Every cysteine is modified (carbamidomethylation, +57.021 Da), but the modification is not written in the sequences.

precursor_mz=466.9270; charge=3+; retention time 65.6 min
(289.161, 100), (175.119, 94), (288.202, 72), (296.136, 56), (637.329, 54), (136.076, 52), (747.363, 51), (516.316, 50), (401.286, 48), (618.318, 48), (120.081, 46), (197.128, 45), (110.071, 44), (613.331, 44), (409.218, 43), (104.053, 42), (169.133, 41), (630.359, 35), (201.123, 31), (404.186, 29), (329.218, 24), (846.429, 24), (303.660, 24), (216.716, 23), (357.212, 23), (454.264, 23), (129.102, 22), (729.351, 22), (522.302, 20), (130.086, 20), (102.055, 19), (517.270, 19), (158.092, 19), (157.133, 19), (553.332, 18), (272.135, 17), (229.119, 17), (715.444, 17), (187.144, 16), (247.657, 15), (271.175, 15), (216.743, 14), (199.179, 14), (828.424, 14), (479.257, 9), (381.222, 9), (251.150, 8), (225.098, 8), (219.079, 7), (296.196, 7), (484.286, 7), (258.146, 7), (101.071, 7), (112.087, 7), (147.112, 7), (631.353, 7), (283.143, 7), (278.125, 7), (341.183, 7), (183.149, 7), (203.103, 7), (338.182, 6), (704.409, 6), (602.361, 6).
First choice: ISGVPVVETLDNR, highly likely
Modified residues: none
Chemical formula: C60H103N17O21
Calculated mass: 1397.7514 Da
Error: +5.5 ppm
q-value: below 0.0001
Species: Streptococcus mutans
Measured neutral mass: 1397.759 Da
Order not fixed by the main ion series: I1-S2
Peak annotations: y2 289.161 | y1 175.119 | y6 747.363 | y5 618.318 | b2 201.123 | y3 404.186 | a4 329.218 | y7 846.429 | b4 357.212 | b5 454.264 | y6-H2O 729.351 | E immonium 102.055 | y4 517.270 | y1-NH3 158.092 | b6 553.332 | y2-NH3 272.135 | y7-H2O 828.424 | internal VPV 296.196 | b3 258.146 | R-NH3 immonium 112.087 | internal SGVP 341.183
Another precursor seems to contribute: ASHLIDMNDIIR (3+), giving y2 288.202 | b3 296.136 | y3 401.286 | b4 409.218 | b5 522.302 | y5 630.359 | b6 637.329

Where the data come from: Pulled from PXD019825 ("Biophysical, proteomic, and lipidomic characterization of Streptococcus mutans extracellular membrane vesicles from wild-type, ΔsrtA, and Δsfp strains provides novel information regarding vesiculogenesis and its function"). Sample source (organism): Streptococcus mutans serotype C. Bligh and Dyer protein extraction, trypsin/Lys-C digestion, nanoLC on C18 with a 260 min gradient, Q Exactive HF Orbitrap, label-free, data-dependent acquisition. Sample details: material: cytoplasmic membrane; medium: Terleckyj defined medium; genotype: wild type. Protease used: trypsin. Instrument | Q Exactive HF.